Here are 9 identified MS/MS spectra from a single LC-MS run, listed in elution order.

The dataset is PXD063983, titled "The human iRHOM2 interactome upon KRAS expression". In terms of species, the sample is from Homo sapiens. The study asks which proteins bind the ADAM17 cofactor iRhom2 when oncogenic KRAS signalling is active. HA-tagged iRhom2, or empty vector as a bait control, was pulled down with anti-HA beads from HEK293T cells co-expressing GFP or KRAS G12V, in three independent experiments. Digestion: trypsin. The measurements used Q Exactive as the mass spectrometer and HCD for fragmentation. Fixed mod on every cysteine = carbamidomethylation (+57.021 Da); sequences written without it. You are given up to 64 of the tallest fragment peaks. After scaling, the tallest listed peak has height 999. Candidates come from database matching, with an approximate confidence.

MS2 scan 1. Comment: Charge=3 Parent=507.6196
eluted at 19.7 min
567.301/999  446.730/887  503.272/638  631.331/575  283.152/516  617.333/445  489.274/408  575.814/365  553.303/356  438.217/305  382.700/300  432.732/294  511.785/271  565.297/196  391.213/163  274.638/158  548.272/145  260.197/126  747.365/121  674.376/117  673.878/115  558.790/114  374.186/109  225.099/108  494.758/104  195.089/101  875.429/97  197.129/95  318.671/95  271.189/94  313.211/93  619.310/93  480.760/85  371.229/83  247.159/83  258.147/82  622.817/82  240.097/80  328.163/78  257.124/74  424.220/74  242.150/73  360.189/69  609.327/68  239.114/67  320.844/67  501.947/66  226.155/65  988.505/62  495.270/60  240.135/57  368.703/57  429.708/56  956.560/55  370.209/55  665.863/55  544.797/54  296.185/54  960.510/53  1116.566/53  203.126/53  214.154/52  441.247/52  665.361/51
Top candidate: RRHDAQQLQQLK
Chance of being right: 99%
Assignments:
internal QL-CO 214.154
internal QL 242.150
internal QQ 257.124
y2+ 260.197
b4-NH3++ 274.638
b4++ 283.152
b2-NH3+ 296.185
b2+ 313.211
b5++ 318.671
internal AQQ 328.163
internal QQL 370.209
y3-NH3+ 371.229
b6-NH3++ 374.186
b6++ 382.700
b7-NH3++ 438.217
internal AQQL 441.247
b7++ 446.730
b8-NH3++ 494.758
prec-NH3+++ 501.947
b8++ 503.272
b4-NH3+ 548.272
b9-NH3++ 558.790
b4+ 565.297
b9++ 567.301
b5-NH3+ 619.310
b10-NH3++ 622.817
b10++ 631.331
b6-NH3+ 747.365
b7-NH3+ 875.429
y8+ 956.560
b8-NH3+ 988.505
b9-NH3+ 1116.566

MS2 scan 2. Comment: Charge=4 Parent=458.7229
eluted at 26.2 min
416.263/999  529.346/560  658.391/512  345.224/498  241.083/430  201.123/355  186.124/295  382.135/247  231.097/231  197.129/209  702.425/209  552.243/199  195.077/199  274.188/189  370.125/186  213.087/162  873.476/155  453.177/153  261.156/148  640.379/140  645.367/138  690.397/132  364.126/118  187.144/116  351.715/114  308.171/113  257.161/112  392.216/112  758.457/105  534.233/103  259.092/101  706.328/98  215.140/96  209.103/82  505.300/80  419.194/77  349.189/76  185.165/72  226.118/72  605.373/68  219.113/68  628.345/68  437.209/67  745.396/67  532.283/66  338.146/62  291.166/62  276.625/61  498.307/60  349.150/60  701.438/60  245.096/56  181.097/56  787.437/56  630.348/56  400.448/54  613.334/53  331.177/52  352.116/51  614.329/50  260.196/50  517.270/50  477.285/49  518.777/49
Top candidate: VAHEDPM[+15.9949]YDIIRDNK
Chance of being right: 90%
Assignments:
b4++ 219.113
y2+ 261.156
b5++ 276.625
b3+ 308.171
b4+ 437.209
y8++ 518.777
y4+ 532.283
b5-H2O+ 534.233
b5+ 552.243
y5-NH3+ 628.345
y5+ 645.367
y6+ 758.457
y7+ 873.476

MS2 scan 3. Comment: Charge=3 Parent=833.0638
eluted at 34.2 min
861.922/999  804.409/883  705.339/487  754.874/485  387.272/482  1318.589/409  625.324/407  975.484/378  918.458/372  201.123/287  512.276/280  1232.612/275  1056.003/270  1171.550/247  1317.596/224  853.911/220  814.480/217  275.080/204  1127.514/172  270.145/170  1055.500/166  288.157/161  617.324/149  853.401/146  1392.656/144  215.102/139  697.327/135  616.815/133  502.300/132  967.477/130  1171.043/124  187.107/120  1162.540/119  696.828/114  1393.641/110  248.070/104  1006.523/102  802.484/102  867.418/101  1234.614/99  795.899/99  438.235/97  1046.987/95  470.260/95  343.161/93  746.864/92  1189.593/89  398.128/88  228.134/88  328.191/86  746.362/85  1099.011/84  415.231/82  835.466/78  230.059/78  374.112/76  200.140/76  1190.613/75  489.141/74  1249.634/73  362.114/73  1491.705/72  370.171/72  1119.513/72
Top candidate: GVSGSCNIDVVCPEGNGHRDVIR
Chance of being right: 99%
Assignments:
internal VS 187.107
internal NI-CO 200.140
internal DV 215.102
internal NI 228.134
internal SC-H2O 230.059
internal SC 248.070
internal CN 275.080
internal NID 343.161
internal SCN 362.114
b5-H2O+ 370.171
y3+ 387.272
y4+ 502.300
y9++ 512.276
y11-NH3++ 616.815
y11++ 625.324
y12-NH3++ 696.828
y12-NH3++ 13C 697.327
y12++ 705.339
y13-NH3++ 746.362
y13-NH3++ 13C 746.864
y13++ 754.874
y14-NH3++ 795.899
y14++ 804.409
y15-NH3++ 853.401
y15++ 861.922
y16++ 918.458
y17++ 975.484
y9-NH3+ 1006.523
y18-NH3++ 1046.987
y18++ 1055.500
y18++ 13C 1056.003
y19++ 1099.011
y21-NH3++ 1162.540
y21++ 1171.043
y21++ 13C 1171.550
y11-NH3+ 1232.612
y11+ 1249.634
y12-NH3+ 1392.656
y13-NH3+ 1491.705

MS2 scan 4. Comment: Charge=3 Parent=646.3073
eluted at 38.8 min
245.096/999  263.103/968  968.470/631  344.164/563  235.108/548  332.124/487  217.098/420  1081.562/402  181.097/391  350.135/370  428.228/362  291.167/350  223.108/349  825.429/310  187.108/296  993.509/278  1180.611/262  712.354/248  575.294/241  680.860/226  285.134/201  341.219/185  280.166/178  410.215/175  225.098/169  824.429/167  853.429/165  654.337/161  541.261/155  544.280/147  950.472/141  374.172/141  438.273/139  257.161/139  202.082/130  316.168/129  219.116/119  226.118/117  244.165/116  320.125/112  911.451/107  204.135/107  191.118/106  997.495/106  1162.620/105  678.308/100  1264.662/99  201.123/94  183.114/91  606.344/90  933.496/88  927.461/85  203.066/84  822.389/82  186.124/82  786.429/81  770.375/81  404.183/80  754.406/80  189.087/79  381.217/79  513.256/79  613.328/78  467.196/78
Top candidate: FDSYPM[+15.9949]VLGAQHFHSGK
Chance of being right: 99%
Assignments:
y2-H2O+ 186.124
y2-NH3+ 187.108
internal DS 203.066
y2+ 204.135
internal HS 225.098
a2+ 235.108
b2-H2O+ 245.096
b2+ 263.103
internal HF 285.134
y3+ 291.167
b3-H2O+ 332.124
internal VLGA 341.219
internal PM[+15.9949]V 344.164
b3+ 350.135
y4-H2O+ 410.215
y4+ 428.228
y5+ 575.294
y6+ 712.354
y8+ 911.451
y9+ 968.470
y10+ 1081.562
y11-H2O+ 1162.620

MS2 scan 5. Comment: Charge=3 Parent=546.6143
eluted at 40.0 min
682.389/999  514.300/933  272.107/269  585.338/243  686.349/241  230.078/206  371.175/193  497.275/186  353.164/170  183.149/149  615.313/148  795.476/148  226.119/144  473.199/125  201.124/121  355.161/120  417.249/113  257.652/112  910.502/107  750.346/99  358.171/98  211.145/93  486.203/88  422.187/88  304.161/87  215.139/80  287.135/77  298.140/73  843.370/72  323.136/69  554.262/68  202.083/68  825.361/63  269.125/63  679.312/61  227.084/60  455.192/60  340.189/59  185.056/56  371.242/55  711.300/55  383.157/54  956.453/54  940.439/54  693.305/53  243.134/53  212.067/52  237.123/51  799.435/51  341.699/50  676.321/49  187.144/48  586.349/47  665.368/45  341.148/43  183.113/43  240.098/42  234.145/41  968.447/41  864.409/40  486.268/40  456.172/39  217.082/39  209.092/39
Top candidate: SFRYSSDLIRHEK
Chance of being right: 85%
Assignments:
b4-NH3++ 269.125
y5++ 341.699
b7++ 422.187
b4+ 554.262
y10-H2O++ 615.313
y5-NH3+ 665.368
y5+ 682.389
b6-NH3+ 711.300
y6+ 795.476
b7-H2O+ 825.361
b7+ 843.370
y7+ 910.502
b8+ 956.453

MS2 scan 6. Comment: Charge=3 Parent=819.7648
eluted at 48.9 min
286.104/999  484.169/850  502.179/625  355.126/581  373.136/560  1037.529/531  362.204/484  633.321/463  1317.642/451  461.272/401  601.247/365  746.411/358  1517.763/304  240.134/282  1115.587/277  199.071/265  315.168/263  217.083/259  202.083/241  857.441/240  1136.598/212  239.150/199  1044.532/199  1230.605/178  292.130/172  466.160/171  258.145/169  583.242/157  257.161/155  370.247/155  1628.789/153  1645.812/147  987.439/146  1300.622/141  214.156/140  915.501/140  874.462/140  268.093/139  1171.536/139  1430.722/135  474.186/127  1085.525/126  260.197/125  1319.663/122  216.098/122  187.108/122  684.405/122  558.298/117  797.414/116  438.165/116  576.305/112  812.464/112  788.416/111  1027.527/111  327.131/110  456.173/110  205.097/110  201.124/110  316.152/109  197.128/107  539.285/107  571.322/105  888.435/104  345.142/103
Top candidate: KQISNLQQSISDAEQRGENALK
Chance of being right: 99%
Assignments:
b2-H2O+ 239.150
b2-NH3+ 240.134
b2+ 257.161
y2+ 260.197
internal ISN 315.168
internal ISD 316.152
b3+ 370.247
y10++ 558.298
b5+ 571.322
b6+ 684.405
b7+ 812.464
y8+ 915.501
y9-NH3+ 1027.527
y9+ 1044.532
y10+ 1115.587
y11+ 1230.605
y12-NH3+ 1300.622
y12+ 1317.642
y13+ 1430.722
y14+ 1517.763
y15-NH3+ 1628.789
y15+ 1645.812

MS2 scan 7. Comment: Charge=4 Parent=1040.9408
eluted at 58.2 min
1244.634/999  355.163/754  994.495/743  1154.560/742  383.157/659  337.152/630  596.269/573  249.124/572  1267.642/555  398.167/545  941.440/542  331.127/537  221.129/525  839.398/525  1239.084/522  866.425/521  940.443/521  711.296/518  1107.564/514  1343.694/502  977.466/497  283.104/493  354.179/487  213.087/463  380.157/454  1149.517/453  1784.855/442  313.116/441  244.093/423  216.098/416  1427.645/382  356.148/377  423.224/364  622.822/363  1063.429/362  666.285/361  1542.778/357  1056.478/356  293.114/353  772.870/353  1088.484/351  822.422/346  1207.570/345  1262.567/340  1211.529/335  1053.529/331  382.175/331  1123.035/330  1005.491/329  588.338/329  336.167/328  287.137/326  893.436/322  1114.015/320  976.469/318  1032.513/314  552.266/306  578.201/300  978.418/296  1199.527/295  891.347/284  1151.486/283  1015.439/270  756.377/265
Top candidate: FTSQDSPDGQYENSEGGWM[+15.9949]EDYDYVHLQGKEEFEK
Chance of being right: 90%
Assignments:
a2+ 221.129
internal EGG 244.093
b2+ 249.124
internal SQD-H2O 313.116
internal SQD 331.127
internal PDGQ 398.167
y3+ 423.224
y4+ 552.266
y10++ 622.822
b6+ 666.285
y7+ 866.425
y15-H2O++ 941.440
y8-H2O+ 976.469
y8-NH3+ 977.466
y8+ 994.495
y17-CH4SO++ 1056.478
b10+ 1063.429
y17++ 1088.484
y9+ 1107.564
y10+ 1244.634
y11+ 1343.694
y14+ 1784.855

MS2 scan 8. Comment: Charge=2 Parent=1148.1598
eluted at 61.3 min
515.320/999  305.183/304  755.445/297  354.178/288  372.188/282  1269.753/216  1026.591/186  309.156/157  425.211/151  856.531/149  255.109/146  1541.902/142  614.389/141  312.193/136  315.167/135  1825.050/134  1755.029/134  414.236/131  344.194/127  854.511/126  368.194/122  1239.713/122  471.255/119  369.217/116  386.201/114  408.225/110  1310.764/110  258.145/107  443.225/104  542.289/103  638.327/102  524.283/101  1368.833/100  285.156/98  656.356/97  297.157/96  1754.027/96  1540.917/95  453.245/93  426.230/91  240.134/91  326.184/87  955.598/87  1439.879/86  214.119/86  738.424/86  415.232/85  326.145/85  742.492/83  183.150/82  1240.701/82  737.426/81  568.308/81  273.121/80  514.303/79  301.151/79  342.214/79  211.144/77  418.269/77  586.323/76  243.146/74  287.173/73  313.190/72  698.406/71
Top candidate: GGVSAVAGGVTAVGSAVVNKVPLTGK
Chance of being right: 99%
Assignments:
internal PL-CO 183.150
internal PL 211.144
b3+ 214.119
internal VSA-H2O 240.134
internal NK 243.146
internal VSA 258.145
internal VAGG 285.156
y3-H2O+ 287.173
b4+ 301.151
y3+ 305.183
internal PLT 312.193
internal VVN 313.190
internal GVSA 315.167
internal VNK 342.214
a5+ 344.194
b5-H2O+ 354.178
internal PLTG 369.217
b5+ 372.188
y4+ 418.269
b6-H2O+ 453.245
b6+ 471.255
a7+ 514.303
y5+ 515.320
b7-H2O+ 524.283
b7+ 542.289
y6+ 614.389
b9-H2O+ 638.327
y7+ 742.492
y8+ 856.531
y9+ 955.598
y13+ 1269.753
y14+ 1368.833
y15+ 1439.879
y16+ 1540.917
y19+ 1754.027
y19+ 13C 1755.029
y20+ 1825.050

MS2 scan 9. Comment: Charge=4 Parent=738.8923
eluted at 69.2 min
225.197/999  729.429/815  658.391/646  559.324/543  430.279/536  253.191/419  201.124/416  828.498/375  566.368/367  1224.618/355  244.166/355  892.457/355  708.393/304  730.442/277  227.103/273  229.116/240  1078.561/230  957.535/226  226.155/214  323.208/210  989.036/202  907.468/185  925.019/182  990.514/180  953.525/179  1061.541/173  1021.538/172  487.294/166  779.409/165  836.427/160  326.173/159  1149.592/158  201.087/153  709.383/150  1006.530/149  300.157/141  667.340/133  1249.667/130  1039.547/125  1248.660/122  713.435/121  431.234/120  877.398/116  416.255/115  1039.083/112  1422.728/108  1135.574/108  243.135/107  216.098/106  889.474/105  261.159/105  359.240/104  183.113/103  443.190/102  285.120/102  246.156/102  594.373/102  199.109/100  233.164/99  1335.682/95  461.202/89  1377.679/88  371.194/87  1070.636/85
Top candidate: SSQSASSLEVAGPGREPLELEVAVEALAR
Chance of being right: 99%
Assignments:
y2+ 246.156
b3-H2O+ 285.120
internal EVA 300.157
y3+ 359.240
internal AVEA 371.194
y4+ 430.279
b5-H2O+ 443.190
b5+ 461.202
y5+ 559.324
y6+ 658.391
y7+ 729.429
y8+ 828.498
b9+ 877.398
y17++ 925.019
y18++ 953.525
y9+ 957.535
y19++ 989.036
y10+ 1070.636